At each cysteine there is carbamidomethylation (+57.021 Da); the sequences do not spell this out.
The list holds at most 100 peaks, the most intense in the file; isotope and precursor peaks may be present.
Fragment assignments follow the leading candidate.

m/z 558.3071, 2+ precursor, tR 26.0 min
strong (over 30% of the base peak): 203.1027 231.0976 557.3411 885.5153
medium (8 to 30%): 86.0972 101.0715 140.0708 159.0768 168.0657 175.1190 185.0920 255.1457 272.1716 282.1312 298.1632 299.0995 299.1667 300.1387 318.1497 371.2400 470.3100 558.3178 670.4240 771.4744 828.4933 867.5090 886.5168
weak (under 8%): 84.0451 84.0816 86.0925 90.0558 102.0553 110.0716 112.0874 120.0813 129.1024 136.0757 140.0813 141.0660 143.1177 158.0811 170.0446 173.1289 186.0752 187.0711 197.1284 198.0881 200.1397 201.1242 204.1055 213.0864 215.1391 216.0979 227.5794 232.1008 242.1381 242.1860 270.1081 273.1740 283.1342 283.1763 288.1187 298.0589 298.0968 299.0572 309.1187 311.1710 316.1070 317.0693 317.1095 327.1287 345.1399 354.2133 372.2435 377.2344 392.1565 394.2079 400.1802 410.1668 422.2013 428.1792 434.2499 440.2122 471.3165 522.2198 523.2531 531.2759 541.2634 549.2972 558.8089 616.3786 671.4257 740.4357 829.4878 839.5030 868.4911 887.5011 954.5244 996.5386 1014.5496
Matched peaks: 175.12 y1 +R, 272.17 y2 +P, 371.24 y3 +V, 470.31 y4 +V, 670.42 y6 +LS, 771.47 y7 +T, 828.49 y8 +G, 885.52 y9 +G, 1014.55 y10 +E, 231.10 b2 +TE, 288.12 b3 +G, 345.14 b4 +G, 255.15 y2-NH3, 354.21 y3-NH3, 377.23 y7-H2O++, 867.51 y9-H2O, 868.49 y9-NH3, 996.54 y10-H2O, 213.09 b2-H2O, 270.11 b3-H2O, 327.13 b4-H2O, 428.18 b5-H2O, 541.26 b6-H2O, 203.10 a2, 549.30 p-H2O++, 141.07 internal GT-H2O, 159.08 internal GT, 173.13 internal LS-CO, 187.07 internal EG, 197.13 internal VP, 198.09 internal GGT-H2O, 201.12 internal LS, 215.14 internal TL, 216.10 internal GGT, 84.05 immonium E-H2O, 86.10 immonium L/I, 102.06 immonium E, 112.09 immonium R-NH3, 204.11 a2 M+1, 232.10 b2 M+1, 273.17 y2 M+1, 372.24 y3 M+1, 471.32 y4 M+1, 671.43 y6 M+1, 886.52 y9 M+1
Suggested sequence: TEGGTLSVVPR (very high)
PTMs: none
Elemental formula: C47H82N14O17
Monoisotopic mass: 1114.5982 Da
Precursor error: +1.3 ppm
Share of listed intensity explained: 62%
Bonds covered: 9 of 10
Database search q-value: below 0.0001
Organism: Myxococcus xanthus
Neutral mass: 1114.600 Da

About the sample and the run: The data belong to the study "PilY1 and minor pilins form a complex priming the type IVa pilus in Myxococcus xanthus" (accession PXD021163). Species of origin: Myxococcus xanthus DK 1622. The digesting enzyme was trypsin. Instrument used: Q Exactive.